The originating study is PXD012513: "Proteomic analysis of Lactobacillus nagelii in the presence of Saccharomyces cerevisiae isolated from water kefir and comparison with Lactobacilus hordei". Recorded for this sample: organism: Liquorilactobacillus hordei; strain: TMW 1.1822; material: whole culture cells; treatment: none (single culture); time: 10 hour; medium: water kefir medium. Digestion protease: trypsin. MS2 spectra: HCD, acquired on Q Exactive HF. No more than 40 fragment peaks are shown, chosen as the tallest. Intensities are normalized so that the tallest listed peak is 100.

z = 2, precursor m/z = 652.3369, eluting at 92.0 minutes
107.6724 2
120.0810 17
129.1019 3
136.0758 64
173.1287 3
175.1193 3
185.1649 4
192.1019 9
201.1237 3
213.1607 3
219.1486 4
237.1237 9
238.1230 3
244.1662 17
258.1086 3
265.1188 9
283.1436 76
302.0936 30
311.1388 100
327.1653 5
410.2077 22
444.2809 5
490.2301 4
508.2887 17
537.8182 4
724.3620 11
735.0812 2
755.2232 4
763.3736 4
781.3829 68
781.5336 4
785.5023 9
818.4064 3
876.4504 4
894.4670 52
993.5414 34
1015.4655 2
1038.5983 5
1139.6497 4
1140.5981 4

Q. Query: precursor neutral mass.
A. 1302.659 Da. Working: subtract the proton mass 1.00728 from the m/z, then multiply by 2.

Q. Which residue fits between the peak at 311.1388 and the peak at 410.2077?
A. Spacing 99.0689 -> valine (V), residue mass 99.0684.

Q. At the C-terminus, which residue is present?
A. Arginine [R].

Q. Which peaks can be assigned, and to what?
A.
120.0810 → imm(F)
136.0758 → imm(Y)
175.1193 → y1
185.1649 → internal VL-CO
213.1607 → internal VL
283.1436 → a2
311.1388 → b2
410.2077 → b3
508.2887 → y4
724.3620 → y6
763.3736 → y7-H2O
781.3829 → y7
876.4504 → y8-H2O
894.4670 → y8
993.5414 → y9
1140.5981 → y10

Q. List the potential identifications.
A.
#1 YFVLGTDYLGR [0.99]

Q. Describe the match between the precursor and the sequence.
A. Using the theoretical m/z of 652.3377, one obtains an error of -1.2 ppm.

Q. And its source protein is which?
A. Peptide ABC transporter permease (BSQ49_01070, A0A3S6QMB8, Liquorilactobacillus hordei), residues 119 to 129.